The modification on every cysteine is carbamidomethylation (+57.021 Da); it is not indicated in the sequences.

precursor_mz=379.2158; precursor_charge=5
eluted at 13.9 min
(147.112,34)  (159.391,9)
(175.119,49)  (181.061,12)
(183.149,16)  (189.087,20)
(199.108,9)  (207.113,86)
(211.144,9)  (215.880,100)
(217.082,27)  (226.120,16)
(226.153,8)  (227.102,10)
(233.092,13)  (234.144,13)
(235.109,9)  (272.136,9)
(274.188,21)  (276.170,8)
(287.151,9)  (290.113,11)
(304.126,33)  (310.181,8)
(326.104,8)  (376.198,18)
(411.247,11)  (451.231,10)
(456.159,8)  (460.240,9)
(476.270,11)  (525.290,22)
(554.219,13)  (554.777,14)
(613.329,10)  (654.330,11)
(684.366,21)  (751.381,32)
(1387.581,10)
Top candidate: KPIKPQSSFKPENHVR, good, 90%
Calculated monoisotopic mass: 1891.0428 Da
Explained intensity: 23%
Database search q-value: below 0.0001
Organism: Bos taurus
Peak labels: 175.119 [y1] | 274.188 [y2] | 411.247 [y3] | 525.290 [y4] | 654.330 [y5] | 751.381 [y6] | 376.198 [y6 2+] | 226.153 [b2]

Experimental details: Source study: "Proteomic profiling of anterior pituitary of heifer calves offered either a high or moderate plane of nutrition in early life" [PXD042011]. The analysed material came from Bos taurus. Proteins were subjected to digestion with trypsin. Measured on Q Exactive HF (HCD).